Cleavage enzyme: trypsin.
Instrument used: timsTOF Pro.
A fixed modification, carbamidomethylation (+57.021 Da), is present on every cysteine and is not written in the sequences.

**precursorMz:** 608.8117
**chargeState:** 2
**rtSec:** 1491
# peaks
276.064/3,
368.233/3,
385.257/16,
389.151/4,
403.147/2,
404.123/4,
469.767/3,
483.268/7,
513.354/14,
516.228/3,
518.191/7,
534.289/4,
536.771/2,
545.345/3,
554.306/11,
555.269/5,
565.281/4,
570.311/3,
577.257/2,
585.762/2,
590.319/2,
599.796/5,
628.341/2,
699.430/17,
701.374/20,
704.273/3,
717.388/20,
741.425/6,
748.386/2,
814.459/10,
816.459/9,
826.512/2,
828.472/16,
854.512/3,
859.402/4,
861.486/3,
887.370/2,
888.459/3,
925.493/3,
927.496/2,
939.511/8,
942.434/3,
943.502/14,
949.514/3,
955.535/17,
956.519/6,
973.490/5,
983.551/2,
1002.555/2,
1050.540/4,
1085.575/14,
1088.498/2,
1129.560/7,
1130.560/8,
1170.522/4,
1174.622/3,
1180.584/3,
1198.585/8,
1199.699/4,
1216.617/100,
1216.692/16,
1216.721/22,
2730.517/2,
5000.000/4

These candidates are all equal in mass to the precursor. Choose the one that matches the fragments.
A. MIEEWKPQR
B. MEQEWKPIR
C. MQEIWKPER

Answer: B (MEQEWKPIR). Match counts for b and y ions: 1 for A, 9 for B and 3 for C.

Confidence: very strong
Assignments: 1216.617 (parent); 699.430 (y5); 828.472 (y6); 385.257 (y3); 513.354 (y4); 1085.575 (y8); 939.511 (y7-NH3); 518.191 (b4); 956.519 (y7); 599.796 (parent-H2O++); 534.289 (y8-H2O++); 389.151 (b3); 704.273 (b5); 368.233 (y3-NH3); 469.767 (y7-H2O++)